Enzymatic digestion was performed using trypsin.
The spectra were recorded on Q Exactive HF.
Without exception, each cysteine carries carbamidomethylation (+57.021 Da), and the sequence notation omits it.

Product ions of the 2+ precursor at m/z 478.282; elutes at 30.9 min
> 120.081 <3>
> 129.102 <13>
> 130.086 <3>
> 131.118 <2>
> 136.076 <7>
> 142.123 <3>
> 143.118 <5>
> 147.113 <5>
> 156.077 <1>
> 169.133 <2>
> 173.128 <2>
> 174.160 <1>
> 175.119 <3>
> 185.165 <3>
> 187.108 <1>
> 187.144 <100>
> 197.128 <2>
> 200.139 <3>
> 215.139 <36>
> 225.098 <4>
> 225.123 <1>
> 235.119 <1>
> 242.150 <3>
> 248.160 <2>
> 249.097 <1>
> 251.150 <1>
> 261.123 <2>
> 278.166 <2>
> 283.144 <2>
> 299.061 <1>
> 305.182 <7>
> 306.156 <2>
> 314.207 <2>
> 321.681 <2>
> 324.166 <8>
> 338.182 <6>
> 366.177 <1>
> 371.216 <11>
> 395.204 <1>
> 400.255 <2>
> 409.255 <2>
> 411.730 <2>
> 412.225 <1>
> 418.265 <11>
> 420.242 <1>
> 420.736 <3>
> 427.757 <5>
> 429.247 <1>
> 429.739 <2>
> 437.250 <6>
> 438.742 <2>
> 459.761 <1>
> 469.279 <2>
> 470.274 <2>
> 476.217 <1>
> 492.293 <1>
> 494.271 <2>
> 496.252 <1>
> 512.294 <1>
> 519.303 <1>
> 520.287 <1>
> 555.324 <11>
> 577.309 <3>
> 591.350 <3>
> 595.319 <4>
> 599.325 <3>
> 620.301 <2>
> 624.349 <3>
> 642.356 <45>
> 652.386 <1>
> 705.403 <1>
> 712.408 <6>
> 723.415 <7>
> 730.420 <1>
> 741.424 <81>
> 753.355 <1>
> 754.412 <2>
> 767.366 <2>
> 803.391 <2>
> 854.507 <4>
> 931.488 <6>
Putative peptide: TLVSHLGTK
Estimated confidence: 99%
Alternatives: nothing close
Chemical formula: C42H74N12O13 | Calculated monoisotopic mass: 954.5498 Da | From protein: YkuD domain-containing protein (Nizo2260_0034, A0AB34Y548) | Residues: 62-70 | Precursor neutral mass: 954.549 Da | Order not shown by the fragments: none
Marked peaks:
* 147.113 = y1
* 248.160 = y2
* 305.182 = y3
* 418.265 = y4
* 555.324 = y5
* 278.166 = y5 2+
* 642.356 = y6
* 321.681 = y6 2+
* 741.424 = y7
* 371.216 = y7 2+
* 854.507 = y8
* 427.757 = y8 2+
* 215.139 = b2
* 314.207 = b3
* 129.102 = y1-H2O
* 130.086 = y1-NH3
* 400.255 = y4-H2O
* 624.349 = y6-H2O
* 723.415 = y7-H2O
* 197.128 = b2-H2O
* 520.287 = b5-H2O
* 187.144 = a2
* 469.279 = prec-H2O 2+
* 187.108 = int. VS
* 225.098 = int. SH
* 251.150 = int. HL
* 306.156 = int. VSH-H2O
* 324.166 = int. VSH
* 338.182 = int. SHL
* 395.204 = int. SHLG
* 437.250 = int. LVSH